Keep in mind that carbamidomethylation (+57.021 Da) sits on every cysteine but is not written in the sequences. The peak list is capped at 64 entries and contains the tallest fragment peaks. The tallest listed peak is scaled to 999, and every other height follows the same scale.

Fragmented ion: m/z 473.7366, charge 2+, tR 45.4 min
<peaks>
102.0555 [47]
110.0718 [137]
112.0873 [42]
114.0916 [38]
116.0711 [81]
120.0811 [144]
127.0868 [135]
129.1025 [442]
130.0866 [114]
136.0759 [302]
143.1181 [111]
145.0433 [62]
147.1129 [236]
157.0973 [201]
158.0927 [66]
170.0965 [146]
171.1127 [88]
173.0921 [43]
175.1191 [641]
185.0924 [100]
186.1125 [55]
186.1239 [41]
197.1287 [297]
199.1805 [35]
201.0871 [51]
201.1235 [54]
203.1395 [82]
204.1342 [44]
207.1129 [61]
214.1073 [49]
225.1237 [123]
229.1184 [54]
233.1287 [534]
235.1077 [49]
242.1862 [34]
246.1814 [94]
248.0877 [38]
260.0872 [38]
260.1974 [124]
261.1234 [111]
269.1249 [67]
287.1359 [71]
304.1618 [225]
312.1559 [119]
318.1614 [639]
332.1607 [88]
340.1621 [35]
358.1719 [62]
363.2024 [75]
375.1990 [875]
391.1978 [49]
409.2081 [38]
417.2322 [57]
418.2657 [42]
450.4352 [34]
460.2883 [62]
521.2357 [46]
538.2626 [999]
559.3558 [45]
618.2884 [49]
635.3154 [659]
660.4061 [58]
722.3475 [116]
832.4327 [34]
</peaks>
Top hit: [-17.0265]-QLSPYAER - 99%
Monoisotopic mass: 945.4556 Da
Precursor error: +3.2 ppm
Bond coverage: 6 of 7
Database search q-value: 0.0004
Fragment matches: 175.1191: y1; 304.1618: y2; 375.1990: y3; 538.2626: y4; 635.3154: y5; 318.1614: y5++; 722.3475: y6; 225.1237: b2; 312.1559: b3; 409.2081: b4; 158.0927: y1-NH3; 287.1359: y2-NH3; 358.1719: y3-NH3; 521.2357: y4-NH3; 261.1234: y4-NH3++; 618.2884: y5-NH3; 207.1129: b2-H2O; 391.1978: b4-H2O; 197.1287: a2; 157.0973: int SP-CO; 173.0921: int AE-CO; 185.0924: int SP; 201.0871: int AE; 201.1235: int LS; 235.1077: int YA; 332.1607: int PYA; 102.0555: imm(E); 112.0873: imm(R-NH3); 136.0759: imm(Y)

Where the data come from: Organism(s): Equus caballus. Sample conditions: material: synovial fluid; extract: ProteoMiner depleted. The protein sample was treated with trypsin for digestion. Mass spectrometer: Q Exactive.